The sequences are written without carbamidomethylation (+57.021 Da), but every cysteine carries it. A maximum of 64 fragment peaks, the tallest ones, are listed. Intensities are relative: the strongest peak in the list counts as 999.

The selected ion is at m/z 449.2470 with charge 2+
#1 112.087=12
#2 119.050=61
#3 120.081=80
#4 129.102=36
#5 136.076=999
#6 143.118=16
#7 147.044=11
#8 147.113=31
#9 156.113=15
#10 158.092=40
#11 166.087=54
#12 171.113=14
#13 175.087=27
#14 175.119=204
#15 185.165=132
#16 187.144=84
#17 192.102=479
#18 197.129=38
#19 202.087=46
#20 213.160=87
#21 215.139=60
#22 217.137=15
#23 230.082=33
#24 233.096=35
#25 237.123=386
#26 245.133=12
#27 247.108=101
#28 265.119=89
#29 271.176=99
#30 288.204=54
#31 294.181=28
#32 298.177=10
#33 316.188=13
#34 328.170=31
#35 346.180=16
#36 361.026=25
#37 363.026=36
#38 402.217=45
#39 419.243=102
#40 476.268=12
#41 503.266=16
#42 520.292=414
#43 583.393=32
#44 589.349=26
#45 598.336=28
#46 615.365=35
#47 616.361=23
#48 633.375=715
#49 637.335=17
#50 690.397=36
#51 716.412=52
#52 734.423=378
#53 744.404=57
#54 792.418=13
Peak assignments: y1 (175.12), y2 (288.20), y3 (419.24), y4 (520.29), y5 (633.38), y6 (734.42), b2 (265.12), y1-NH3 (158.09), y2-NH3 (271.18), y3-NH3 (402.22), y4-NH3 (503.27), y5-H2O (615.37), y6-H2O (716.41), b2-H2O (247.11), a2 (237.12), int. TL-CO (187.14), int. TL-H2O (197.13), int. TL (215.14), int. ML-CO (217.14), int. TM (233.10), int. ML (245.13), int. TLT-H2O (298.18), int. TLT (316.19), int. LTM-H2O (328.17), int. LTM (346.18), immonium R-NH3 (112.09), immonium Y (136.08)
Ranking:
  YTLTMLR (99%)
Molecular formula: C40H68N10O11S
Mass error: +0.5 ppm
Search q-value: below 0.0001

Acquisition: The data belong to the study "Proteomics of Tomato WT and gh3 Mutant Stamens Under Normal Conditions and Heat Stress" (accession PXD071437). Organism(s): Solanum lycopersicum. The peptides come from proteins digested with trypsin. Recorded on Q Exactive.